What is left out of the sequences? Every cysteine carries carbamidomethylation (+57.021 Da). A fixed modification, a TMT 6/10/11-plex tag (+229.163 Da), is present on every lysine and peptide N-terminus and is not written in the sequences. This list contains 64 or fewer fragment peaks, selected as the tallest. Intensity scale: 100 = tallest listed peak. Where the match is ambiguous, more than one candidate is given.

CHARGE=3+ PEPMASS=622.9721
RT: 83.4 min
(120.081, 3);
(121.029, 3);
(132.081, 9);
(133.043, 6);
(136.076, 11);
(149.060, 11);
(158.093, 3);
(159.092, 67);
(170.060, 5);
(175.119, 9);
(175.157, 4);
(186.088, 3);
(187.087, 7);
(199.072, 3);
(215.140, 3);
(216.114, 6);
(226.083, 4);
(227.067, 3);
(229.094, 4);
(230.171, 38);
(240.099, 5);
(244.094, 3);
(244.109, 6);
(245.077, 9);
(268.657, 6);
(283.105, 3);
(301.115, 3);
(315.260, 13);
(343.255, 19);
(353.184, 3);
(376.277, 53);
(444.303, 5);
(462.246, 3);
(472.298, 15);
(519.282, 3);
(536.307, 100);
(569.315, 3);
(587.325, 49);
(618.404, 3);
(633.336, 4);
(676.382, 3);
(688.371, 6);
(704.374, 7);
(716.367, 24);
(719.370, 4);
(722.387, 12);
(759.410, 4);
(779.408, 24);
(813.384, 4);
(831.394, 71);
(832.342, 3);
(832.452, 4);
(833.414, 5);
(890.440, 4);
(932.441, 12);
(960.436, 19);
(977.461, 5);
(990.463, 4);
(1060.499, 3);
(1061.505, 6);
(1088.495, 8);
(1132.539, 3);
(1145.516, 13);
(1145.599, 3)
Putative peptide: IEDEDEQGWCK
How sure: very strong
Alternative assignments: n/a
Formula: C74[13C]8H125N17[15N]2O28S
Mass error: +3.9 ppm
Share of listed intensity explained: 81%
Backbone bonds with an ion: 10 of 10
Protein match: Protein kinase C and casein kinase substrate in neurons protein 2 (Pacsin2, Q9WVE8)
Protein positions: 456-466
Fragment assignments: {"imm. C(cam)": 133.04, "int. QG-CO": 158.09, "imm. W": 159.09, "int. QG": 186.09, "int. GW-CO": 216.11, "int. ED-H2O": 227.07, "cleaved tag": 230.17, "int. GW": 244.11, "int. ED": 245.08, "y2 2+": 268.66, "a1": 315.26, "b1": 343.26, "y3-NH3 2+": 353.18, "y1": 376.28, "a2": 444.30, "b2": 472.30, "y2-NH3": 519.28, "y2": 536.31, "b3-H2O": 569.32, "b3": 587.33, "a4": 688.37, "y3-H2O": 704.37, "b4": 716.37, "y3": 722.39, "y4": 779.41, "b5-H2O": 813.38, "b5": 831.39, "y5-NH3": 890.44, "a6": 932.44, "b6": 960.44, "a7": 1060.50, "b7": 1088.50, "b8": 1145.52}

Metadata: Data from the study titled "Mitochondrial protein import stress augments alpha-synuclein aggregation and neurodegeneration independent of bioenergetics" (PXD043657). The analysed material came from Mus musculus. Sample details: material: spinal cord, Triton X-100 insoluble fraction; extract: 0.5% Triton X-100 insoluble fraction. The protein sample was treated with trypsin for digestion. Instrument for these spectra: Orbitrap Fusion Lumos.